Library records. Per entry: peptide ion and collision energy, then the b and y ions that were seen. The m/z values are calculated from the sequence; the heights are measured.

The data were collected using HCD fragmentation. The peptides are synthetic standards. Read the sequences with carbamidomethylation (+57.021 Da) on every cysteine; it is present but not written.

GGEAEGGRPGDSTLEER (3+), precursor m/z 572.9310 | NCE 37
115.050 | 28 [b2]; 175.119 | 22 [y1]; 244.093 | 33 [b3]; 304.162 | 34 [y2]; 315.130 | 7 [b4]; 433.204 | 6 [y3]; 502.238 | 10 [y9^2+]; 546.288 | 6 [y4]
580.289 | 2 [y10^2+]; 608.799 | 10 [y11^2+]; 637.310 | 100 [y12^2+]; 647.336 | 4 [y5]; 701.831 | 66 [y13^2+]; 714.317 | 1 [b8]; 734.368 | 27 [y6]; 737.350 | 59 [y14^2+]
801.871 | 3 [y15^2+]; 849.395 | 3 [y7]; 906.416 | 5 [y8]; 1003.469 | 25 [y9]

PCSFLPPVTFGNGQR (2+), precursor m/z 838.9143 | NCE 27
175.119 | 1 [y1]; 258.091 | 13 [b2]; 345.123 | 9 [b3]; 492.191 | 19 [b4]; 531.263 | 2 [y5]; 536.780 | 12 [y10^2+]; 605.275 | 27 [b5]; 678.332 | 2 [y6]
702.328 | 3 [b6]; 779.379 | 3 [y7]; 898.449 | 2 [b8]; 975.501 | 7 [y9]; 1072.553 | 100 [y10]; 1185.637 | 7 [y11]; 1332.706 | 2 [y12]; 1419.738 | 4 [y13]

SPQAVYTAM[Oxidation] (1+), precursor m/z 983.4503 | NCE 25
166.053 | 4 [y1]; 237.090 | 12 [y2]; 313.151 | 6 [b3]; 338.138 | 9 [y3]; 384.188 | 51 [b4]; 483.256 | 100 [b5]; 501.201 | 38 [y4]; 600.270 | 14 [y5]
646.320 | 59 [b6]; 671.307 | 8 [y6]; 747.367 | 33 [b7]; 799.365 | 4 [y7]; 818.404 | 25 [b8]; 896.418 | 4 [y8]

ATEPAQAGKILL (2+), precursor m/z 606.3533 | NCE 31
132.102 | 16 [y1]; 173.092 | 23 [b2]; 245.186 | 34 [y2]; 302.135 | 7 [b3]; 371.745 | 3 [y7^2+]; 399.187 | 3 [b4]; 455.790 | 100 [y9^2+]; 484.264 | 5 [b10^2+]
486.365 | 6 [y4]; 520.311 | 3 [y10^2+]; 543.386 | 25 [y5]; 598.283 | 7 [b6]; 614.424 | 33 [y6]; 669.320 | 8 [b7]; 726.342 | 4 [b8]; 742.482 | 16 [y7]
813.519 | 23 [y8]; 854.437 | 16 [b9]; 910.572 | 84 [y9]; 967.521 | 39 [b10]; 1039.615 | 5 [y10]; 1080.605 | 5 [b11]

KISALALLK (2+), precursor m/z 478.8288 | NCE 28
147.113 | 14 [y1]; 242.186 | 9 [b2]; 260.197 | 9 [y2]; 373.281 | 5 [y3]; 444.318 | 5 [y4]; 513.340 | 2 [b5]; 557.402 | 4 [y5]; 584.377 | 6 [b6]
628.439 | 6 [y6]; 697.461 | 16 [b7]; 715.471 | 100 [y7]; 810.545 | 9 [b8]; 828.555 | 47 [y8]

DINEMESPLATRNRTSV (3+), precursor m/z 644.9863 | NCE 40
118.086 | 8 [y1]; 205.118 | 7 [y2]; 229.118 | 48 [b2]; 343.161 | 22 [b3]; 417.233 | 6 [y7^2+]; 452.752 | 8 [y8^2+]; 472.204 | 6 [b4]; 509.294 | 6 [y9^2+]
557.820 | 40 [y10^2+]; 576.310 | 11 [y5]; 601.336 | 100 [y11^2+]; 665.857 | 69 [y12^2+]; 731.378 | 80 [y13^2+]; 795.899 | 27 [y14^2+]; 852.920 | 48 [y15^2+]

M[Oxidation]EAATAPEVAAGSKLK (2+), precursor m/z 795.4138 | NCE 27
147.113 | 4 [y1]; 277.085 | 27 [b2]; 348.122 | 37 [b3]; 419.159 | 21 [b4]; 500.295 | 3 [y10^2+]; 520.207 | 11 [b5]; 532.345 | 6 [y5]; 535.814 | 3 [y11^2+]
591.244 | 12 [b6]; 603.382 | 5 [y6]; 621.856 | 2 [y13^2+]; 657.375 | 8 [y14^2+]; 674.420 | 8 [y7]; 773.488 | 4 [y8]; 916.408 | 2 [b9]; 999.583 | 100 [y10]
1070.620 | 38 [y11]; 1171.668 | 39 [y12]; 1242.705 | 25 [y13]; 1313.742 | 12 [y14]